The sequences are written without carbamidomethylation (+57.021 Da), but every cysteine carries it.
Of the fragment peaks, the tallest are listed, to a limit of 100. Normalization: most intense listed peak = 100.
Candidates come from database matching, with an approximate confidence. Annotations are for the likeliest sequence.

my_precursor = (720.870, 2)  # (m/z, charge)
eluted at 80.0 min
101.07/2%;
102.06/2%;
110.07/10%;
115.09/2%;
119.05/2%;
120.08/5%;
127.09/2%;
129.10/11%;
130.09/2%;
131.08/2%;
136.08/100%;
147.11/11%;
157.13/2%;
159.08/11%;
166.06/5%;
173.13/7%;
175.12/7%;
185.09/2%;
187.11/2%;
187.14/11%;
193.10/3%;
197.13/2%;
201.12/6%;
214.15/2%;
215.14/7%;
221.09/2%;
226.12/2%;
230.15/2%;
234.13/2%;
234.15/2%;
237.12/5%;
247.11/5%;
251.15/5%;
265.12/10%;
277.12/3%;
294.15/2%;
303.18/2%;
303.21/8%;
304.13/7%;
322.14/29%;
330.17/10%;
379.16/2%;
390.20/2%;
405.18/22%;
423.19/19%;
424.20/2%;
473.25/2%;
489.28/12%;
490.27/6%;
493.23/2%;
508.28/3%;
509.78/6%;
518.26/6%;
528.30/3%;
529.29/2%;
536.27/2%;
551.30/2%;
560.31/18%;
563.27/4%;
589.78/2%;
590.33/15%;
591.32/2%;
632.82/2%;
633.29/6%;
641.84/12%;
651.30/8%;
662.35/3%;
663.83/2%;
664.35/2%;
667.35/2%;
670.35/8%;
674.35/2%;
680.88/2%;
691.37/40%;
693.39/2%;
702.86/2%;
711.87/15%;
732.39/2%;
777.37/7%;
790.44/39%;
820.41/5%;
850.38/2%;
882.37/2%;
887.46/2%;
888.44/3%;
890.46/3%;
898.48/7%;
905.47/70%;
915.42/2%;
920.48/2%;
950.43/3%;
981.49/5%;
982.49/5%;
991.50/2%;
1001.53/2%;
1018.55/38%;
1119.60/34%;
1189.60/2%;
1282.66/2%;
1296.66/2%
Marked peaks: y1-H2O at 129.10; y1-NH3 at 130.09; a2 at 131.08; imm(Y) at 136.08; y1 at 147.11; b2 at 159.08; internal VT-CO at 173.13; internal TL-CO at 187.14; internal GY-CO at 193.10; internal TL-H2O at 197.13; internal VT at 201.12; internal TL at 215.14; internal GY at 221.09; internal YT-CO at 237.12; internal YT-H2O at 247.11; internal YT at 265.12; a3 at 294.15; y2 at 303.21; b3-H2O at 304.13; b3 at 322.14; internal TLD at 330.17; b4-H2O at 405.18; b4 at 423.19; y4 at 489.28; internal YTLD at 493.23; a5 at 508.28; y9^2+ at 509.78; b5-H2O at 518.26; b5 at 536.27; y10-H2O^2+ at 551.30; y10^2+ at 560.31; y5 at 590.33; b6-H2O at 633.29; y11^2+ at 641.84; b6 at 651.30; y12^2+ at 670.35; y6-NH3 at 674.35; y6 at 691.37; parent-H2O^2+ at 711.87; y7 at 790.44; y8-H2O at 887.46; y8-NH3 at 888.44; y8 at 905.47; y9-NH3 at 1001.53; y9 at 1018.55; y10 at 1119.60; y11 at 1282.66
Putative peptide: TGYTLDVTTGQ(deam)RK (secure)
Precursor neutral mass: 1439.725 Da

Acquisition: The origin of the sample is Homo sapiens. The sample: material: cells; extract: HLA class I bound peptides (immunoprecipitation); fraction: SCX fraction 2. How were the ions fragmented? By HCD.